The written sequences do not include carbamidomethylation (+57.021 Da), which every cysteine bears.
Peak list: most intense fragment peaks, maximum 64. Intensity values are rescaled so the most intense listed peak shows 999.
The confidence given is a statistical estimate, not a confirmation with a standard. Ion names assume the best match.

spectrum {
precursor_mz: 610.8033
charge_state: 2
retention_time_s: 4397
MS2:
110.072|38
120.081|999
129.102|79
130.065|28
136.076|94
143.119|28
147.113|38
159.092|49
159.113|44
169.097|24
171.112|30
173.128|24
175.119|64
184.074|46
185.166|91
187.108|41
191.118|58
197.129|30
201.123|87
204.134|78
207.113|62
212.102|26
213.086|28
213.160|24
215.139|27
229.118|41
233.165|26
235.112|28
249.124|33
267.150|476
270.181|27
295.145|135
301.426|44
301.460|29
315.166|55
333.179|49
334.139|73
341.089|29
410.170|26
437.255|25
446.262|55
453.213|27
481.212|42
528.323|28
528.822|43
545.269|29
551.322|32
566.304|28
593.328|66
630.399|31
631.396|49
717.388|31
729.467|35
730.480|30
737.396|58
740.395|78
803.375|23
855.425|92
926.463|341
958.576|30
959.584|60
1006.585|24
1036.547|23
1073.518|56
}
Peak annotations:
ion	m/z
y1	147.11
y2	204.13
y3	333.18
y4	446.26
y5	593.33
y6	740.40
y7	855.43
y8	926.46
y9	1073.52
b2	295.15
b4	481.21
y1-18	129.10
y2-17	187.11
y3-18	315.17
a2	267.15
a4	453.21
FAD internal	334.14
DFF internal	410.17
imm(F)	120.08
Top candidate: FFADFFLEGK (0.99)
Modifications: none
Monoisotopic mass: 1219.5914 Da
Mass error: +0.6 ppm
Intensity explained: 62%
Protein: Uncharacterized protein LOC555481 (zgc:154142, A5PKM4)
Organism: Danio rerio
Residues whose order the peaks leave open: none

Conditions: Source organism: Danio rerio. Recorded for this sample: material: gastrointestinal tract. Cleaved with trypsin. Spectra from Q Exactive HF, fragmentation method HCD.